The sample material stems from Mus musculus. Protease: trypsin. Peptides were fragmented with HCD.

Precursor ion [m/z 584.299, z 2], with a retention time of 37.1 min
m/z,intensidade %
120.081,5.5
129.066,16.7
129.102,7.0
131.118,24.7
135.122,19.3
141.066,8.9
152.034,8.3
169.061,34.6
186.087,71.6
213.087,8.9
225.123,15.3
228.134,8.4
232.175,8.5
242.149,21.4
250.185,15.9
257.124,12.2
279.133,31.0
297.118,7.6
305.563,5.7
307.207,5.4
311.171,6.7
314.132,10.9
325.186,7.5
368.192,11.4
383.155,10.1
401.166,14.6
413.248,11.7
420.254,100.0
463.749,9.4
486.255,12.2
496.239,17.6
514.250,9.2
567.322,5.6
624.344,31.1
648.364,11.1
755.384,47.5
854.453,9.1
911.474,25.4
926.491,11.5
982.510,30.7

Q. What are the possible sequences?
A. GQAGVMGFP(+15.99)GPK(+6.02)
Confidence in the match: almost certain

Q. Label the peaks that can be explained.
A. 120.081 is F immonium | 129.066 is internal-AG | 135.122 is y1-H2O | 169.061 is b2-NH3 | 186.087 is b2 | 228.134 is internal-AGV | 232.175 is y2-H2O | 250.185 is y2 | 257.124 is b3 | 297.118 is b4-NH3 | 307.207 is y3 | 420.254 is y4 | 567.322 is y5 | 624.344 is y6 | 755.384 is y7 | 854.453 is y8 | 911.474 is y9 | 982.510 is y10

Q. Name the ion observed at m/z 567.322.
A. m/z 567.322 is identified as y5, representing the last 5 residues (FPGPK), charge 1+.

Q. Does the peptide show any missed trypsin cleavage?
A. Zero missed sites.

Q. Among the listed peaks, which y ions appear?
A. y2, y3, y4, y5, y6, y7, y8, y9 and y10.